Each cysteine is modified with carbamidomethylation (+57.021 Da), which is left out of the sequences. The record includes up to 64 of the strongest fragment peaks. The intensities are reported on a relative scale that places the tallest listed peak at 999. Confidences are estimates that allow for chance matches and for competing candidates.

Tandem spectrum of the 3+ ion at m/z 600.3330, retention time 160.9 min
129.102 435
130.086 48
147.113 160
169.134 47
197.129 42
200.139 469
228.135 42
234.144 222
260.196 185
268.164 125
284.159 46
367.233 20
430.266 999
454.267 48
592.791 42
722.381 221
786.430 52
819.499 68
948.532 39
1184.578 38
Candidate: NIKPFGGHEFGLIEIK (confidence 90%)
Molecular formula: C85H131N21O22; Calculated mass: 1797.9778 Da; Precursor mass error: -0.3 ppm; Intensity explained: 54%; From protein: Acylneuraminate cytidylyltransferase (PP_1790, Q88LY6); Residues: 23-38; Protein's organism: Pseudomonas putida
Peak assignments: a2 at 200.14, y1-18 at 129.10, y13^2+ at 722.38, y2 at 260.20, y1 at 147.11, y7 at 819.50, y14^2+ at 786.43, y1-17 at 130.09, b2 at 228.14, b11^2+ at 592.79, y8 at 948.53, b11 at 1184.58

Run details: Source species: Pseudomonas putida KT2440. Sample details: strain: PaW85 (KT2440 isogenic); material: whole cells; genotype: wild type; medium: M9 glucose + casamino acids; time: mid-log phase. The peptides come from proteins digested with trypsin. The experiment used LTQ Orbitrap XL as its mass spectrometer.